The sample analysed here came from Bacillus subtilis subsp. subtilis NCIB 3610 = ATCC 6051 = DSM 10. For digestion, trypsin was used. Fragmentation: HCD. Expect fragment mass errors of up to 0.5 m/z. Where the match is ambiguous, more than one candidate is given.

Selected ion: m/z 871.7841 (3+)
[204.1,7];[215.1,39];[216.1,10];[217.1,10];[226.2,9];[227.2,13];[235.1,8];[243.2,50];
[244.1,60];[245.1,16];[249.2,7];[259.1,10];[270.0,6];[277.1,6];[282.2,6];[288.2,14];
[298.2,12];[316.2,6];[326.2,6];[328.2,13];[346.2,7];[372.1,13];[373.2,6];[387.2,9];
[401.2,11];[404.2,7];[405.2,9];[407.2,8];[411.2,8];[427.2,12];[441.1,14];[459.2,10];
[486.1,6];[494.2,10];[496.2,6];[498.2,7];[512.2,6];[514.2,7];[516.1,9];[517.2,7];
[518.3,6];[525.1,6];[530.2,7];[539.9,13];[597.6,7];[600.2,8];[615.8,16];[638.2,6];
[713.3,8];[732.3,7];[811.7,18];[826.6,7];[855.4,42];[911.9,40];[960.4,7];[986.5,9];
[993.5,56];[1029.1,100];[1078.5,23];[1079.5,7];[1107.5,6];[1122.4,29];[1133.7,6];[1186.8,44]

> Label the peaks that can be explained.
y2 (244.1), b2 (243.2), y15^2 (855.4), y16^2 (911.9), a2 (215.1), y9 (1078.5), y14^2 (811.7), b4-18 (441.1), b3 (372.1), y2-17 (227.2), y9^2 (539.9), y4 (494.2), b4 (459.2), y2-18 (226.2), y3 (407.2), a5 (530.2), b17^2 (960.4), y3^2 (204.1)

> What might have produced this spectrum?
IEESVAYLSSIIDDVRESISYPK (99%)

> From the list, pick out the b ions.
b2, b3, b4 and b17.

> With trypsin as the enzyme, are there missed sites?
1, after R16.